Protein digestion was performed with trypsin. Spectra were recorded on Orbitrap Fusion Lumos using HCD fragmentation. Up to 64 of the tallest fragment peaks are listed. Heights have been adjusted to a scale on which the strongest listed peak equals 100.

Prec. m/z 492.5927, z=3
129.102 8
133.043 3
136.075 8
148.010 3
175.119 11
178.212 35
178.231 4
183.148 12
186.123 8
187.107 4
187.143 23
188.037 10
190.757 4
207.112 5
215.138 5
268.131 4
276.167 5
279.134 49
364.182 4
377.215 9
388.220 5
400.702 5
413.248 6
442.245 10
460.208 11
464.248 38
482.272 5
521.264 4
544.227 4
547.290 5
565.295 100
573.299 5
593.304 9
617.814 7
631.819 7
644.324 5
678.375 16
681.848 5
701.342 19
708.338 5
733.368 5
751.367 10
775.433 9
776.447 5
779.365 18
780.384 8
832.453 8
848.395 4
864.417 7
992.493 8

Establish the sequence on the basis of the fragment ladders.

The precursor's neutral mass is 1474.756 Da, given m/z 492.5927 and charge 3+.

y ions, from the C-terminus, starting at water plus a proton (19.018):
y1 175.119: +156.101 = R
y2 276.167: +101.048 = T
y3 377.215: +101.048 = T
y4 464.248: +87.033 = S
y5 565.295: +101.047 = T
y6 678.375: +113.080 = L/I
y7 775.433: +97.058 = P
y8 832.453: +57.020 = G
y9 992.493: +160.040 = C(+57.02)
Intact peptide (MH+) less the final y ion: 483.27 = unidentified residues

Start at 1.007 (a proton) and follow the b series from the N-terminus:
b? 644.324: +643.317 = unidentified residues
b? 701.342: +57.018 = G

From these steps alone: [483.27 Da]C(+57.02)GPLTSTTR. Each L may be isoleucine.

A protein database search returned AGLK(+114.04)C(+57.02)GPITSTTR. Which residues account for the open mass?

Gap 483.27 -> AGLK(+114.04) (483.281)
The peptide's calculated mass is 1474.756 Da.

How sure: 99%
Interpreted peaks:
m/z 133.043: immonium C(cam)
m/z 175.119: y1
m/z 187.143: int(IT-CO)
m/z 215.138: int(IT)
m/z 276.167: y2
m/z 377.215: y3
m/z 388.220: y7^2
m/z 464.248: y4
m/z 547.290: y5-H2O
m/z 565.295: y5
m/z 617.814: y10^2
m/z 644.324: b5
m/z 678.375: y6
m/z 701.342: b6
m/z 775.433: y7
m/z 780.384: b7-H2O
m/z 832.453: y8
m/z 992.493: y9